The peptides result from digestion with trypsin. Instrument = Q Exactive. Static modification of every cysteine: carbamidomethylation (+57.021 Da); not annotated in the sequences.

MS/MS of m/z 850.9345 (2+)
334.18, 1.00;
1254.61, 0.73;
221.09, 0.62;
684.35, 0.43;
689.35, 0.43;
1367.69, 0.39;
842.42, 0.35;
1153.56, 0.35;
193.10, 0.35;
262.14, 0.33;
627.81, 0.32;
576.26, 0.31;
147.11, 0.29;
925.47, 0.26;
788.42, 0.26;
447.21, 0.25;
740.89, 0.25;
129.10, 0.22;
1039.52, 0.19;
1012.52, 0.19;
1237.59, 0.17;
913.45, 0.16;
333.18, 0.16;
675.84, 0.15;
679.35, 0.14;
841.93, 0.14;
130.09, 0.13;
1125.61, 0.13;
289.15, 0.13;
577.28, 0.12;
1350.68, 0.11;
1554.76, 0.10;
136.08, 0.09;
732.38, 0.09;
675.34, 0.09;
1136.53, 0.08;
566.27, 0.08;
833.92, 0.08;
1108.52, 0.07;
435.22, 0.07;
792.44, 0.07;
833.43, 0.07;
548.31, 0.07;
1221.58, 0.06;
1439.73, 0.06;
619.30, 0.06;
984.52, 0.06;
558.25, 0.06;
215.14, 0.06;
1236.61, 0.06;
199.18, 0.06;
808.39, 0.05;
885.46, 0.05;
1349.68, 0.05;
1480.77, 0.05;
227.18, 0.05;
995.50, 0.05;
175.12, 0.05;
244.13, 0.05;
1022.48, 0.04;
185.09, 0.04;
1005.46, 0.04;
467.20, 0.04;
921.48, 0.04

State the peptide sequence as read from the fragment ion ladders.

The precursor appears at m/z 850.9345 with charge 2+; its neutral mass is 1699.854 Da.

The y-ion series, read from the C-terminus, with a start of 19.018 (water plus a proton):
y1 147.11: +128.09 = K
y2 262.14: +115.03 = D
y3 333.18: +71.04 = A
y5 576.26: +243.08 = a gap consistent with D + Q, or E + N
y6 689.35: +113.09 = L/I
y7 788.42: +99.07 = V
y8 925.47: +137.05 = H
y9 1039.52: +114.05 = N
y10 1153.56: +114.04 = N
y12 1367.69: +214.13 = a gap consistent with L/I + T
y13 1480.77: +113.08 = L/I
What is left from the last y ion to MH+: 220.09 = a gap consistent with G + Y

The b series goes from the N-terminus, and its starting value is a proton (1.007):
b2 221.09: +220.08 = a gap consistent with G + Y
b3 334.18: +113.09 = L/I
b5 548.31: +214.13 = a gap consistent with L/I + T
b 913.45: +365.14 = a stretch of undetermined residues
b 1012.52: +99.07 = V
b 1125.61: +113.09 = L/I
b 1439.73: +314.12 = a gap consistent with Q + W
b 1554.76: +115.03 = D
From the last b ion to the whole peptide (MH+ - H2O): 128.09 = K

These steps get as far as [gap 220.08]L[gap 214.13]NNHVL[gap 243.08]ADK, leaving the gaps open. L = Leu or Ile.

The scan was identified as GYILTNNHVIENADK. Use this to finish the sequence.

The gap of 220.08 is GY, calculated 220.085.
The gap of 214.13 is LT, calculated 214.132.
The gap of 243.08 is EN, calculated 243.086.
Calculated mass 1699.853 Da; observed 1699.854 Da.

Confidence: 99%
Marked peaks: 129.10 = y1-H2O | 130.09 = y1-NH3 | 136.08 = imm(Y) | 147.11 = y1 | 193.10 = a2 | 199.18 = internal-IL-CO | 215.14 = internal-LT | 221.09 = b2 | 227.18 = internal-IL | 244.13 = y2-H2O | 262.14 = y2 | 333.18 = y3 | 334.18 = b3 | 467.20 = internal-TNNH | 548.31 = b5 | 558.25 = y5-H2O | 576.26 = y5 | 675.34 = y12-H2O++ | 675.84 = b12-H2O++ | 684.35 = y12++ | 689.35 = y6 | 732.38 = y13-NH3++ | 740.89 = y13++ | 788.42 = y7 | 841.93 = prec-H2O++ | 842.42 = prec-NH3++ | 885.46 = a8 | 913.45 = b8 | 925.47 = y8 | 984.52 = a9 | 995.50 = b9-NH3 | 1012.52 = b9 | 1022.48 = y9-NH3 | 1039.52 = y9 | 1125.61 = b10 | 1136.53 = y10-NH3 | 1153.56 = y10 | 1349.68 = y12-H2O | 1350.68 = b12-H2O | 1367.69 = y12 | 1439.73 = b13 | 1480.77 = y13 | 1554.76 = b14